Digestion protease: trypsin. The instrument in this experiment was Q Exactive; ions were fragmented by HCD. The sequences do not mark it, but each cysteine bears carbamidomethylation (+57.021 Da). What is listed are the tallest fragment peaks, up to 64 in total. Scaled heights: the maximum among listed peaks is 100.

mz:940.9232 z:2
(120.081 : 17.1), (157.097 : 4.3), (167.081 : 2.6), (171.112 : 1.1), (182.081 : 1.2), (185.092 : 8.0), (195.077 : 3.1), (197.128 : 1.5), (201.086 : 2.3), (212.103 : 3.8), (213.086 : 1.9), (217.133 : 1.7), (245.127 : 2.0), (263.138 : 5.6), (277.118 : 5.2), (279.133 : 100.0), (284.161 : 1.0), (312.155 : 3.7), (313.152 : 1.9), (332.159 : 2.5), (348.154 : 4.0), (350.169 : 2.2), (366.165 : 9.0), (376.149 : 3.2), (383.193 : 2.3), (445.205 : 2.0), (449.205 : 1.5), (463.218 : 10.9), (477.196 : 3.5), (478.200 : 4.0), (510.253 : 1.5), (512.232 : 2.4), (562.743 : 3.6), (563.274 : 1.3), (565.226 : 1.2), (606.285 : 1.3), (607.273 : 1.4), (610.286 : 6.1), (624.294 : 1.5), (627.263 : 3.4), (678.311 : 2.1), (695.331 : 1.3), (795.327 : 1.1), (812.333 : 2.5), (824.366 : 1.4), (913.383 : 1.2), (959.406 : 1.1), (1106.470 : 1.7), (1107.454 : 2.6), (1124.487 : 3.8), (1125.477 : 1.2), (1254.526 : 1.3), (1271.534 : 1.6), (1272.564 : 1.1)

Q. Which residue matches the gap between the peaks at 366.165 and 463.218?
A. Taking the difference yields 97.053, in agreement with proline (P), residue mass 97.053.

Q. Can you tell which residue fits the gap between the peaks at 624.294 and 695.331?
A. The separation is 71.037, consistent with alanine (A) at residue mass 71.037.

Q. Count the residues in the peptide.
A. Peptide length = 17 residues.

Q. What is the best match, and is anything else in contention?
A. NPTPDVAEDNAFFPSPY, 99%

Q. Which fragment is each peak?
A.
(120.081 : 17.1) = imm(F), (157.097 : 4.3) = int. PS-CO, (167.081 : 2.6) = int. PS-H2O, (171.112 : 1.1) = int. VA, (182.081 : 1.2) = y1, (185.092 : 8.0) = int. PS, (195.077 : 3.1) = b2-NH3, (197.128 : 1.5) = unassigned, (201.086 : 2.3) = int. AE, (212.103 : 3.8) = b2, (213.086 : 1.9) = int. PD, (217.133 : 1.7) = int. FP-CO, (245.127 : 2.0) = int. FP, (263.138 : 5.6) = unassigned, (277.118 : 5.2) = unassigned, (279.133 : 100.0) = y2, (284.161 : 1.0) = unassigned, (312.155 : 3.7) = int. PDV, (313.152 : 1.9) = b3, (332.159 : 2.5) = int. FPS, (348.154 : 4.0) = y3-H2O, (350.169 : 2.2) = unassigned, (366.165 : 9.0) = y3, (376.149 : 3.2) = unassigned, (383.193 : 2.3) = int. PDVA, (445.205 : 2.0) = y4-H2O, (449.205 : 1.5) = unassigned, (463.218 : 10.9) = y4, (477.196 : 3.5) = unassigned, (478.200 : 4.0) = unassigned, (510.253 : 1.5) = int. PTPDV, (512.232 : 2.4) = int. PDVAE, (562.743 : 3.6) = unassigned, (563.274 : 1.3) = unassigned, (565.226 : 1.2) = unassigned, (606.285 : 1.3) = b6-H2O, (607.273 : 1.4) = b6-NH3, (610.286 : 6.1) = y5, (624.294 : 1.5) = b6, (627.263 : 3.4) = int. PDVAED, (678.311 : 2.1) = b7-NH3, (695.331 : 1.3) = b7, (795.327 : 1.1) = unassigned, (812.333 : 2.5) = unassigned, (824.366 : 1.4) = b8, (913.383 : 1.2) = unassigned, (959.406 : 1.1) = unassigned, (1106.470 : 1.7) = b11-H2O, (1107.454 : 2.6) = b11-NH3, (1124.487 : 3.8) = b11, (1125.477 : 1.2) = unassigned, (1254.526 : 1.3) = b12-NH3, (1271.534 : 1.6) = b12, (1272.564 : 1.1) = unassigned

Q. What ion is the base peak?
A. The m/z 279.133 peak is y2, meaning the last 2 residues (PY), charge 1+.

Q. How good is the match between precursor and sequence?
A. The calculated m/z equals 940.9205; accordingly, the error equals +2.9 ppm.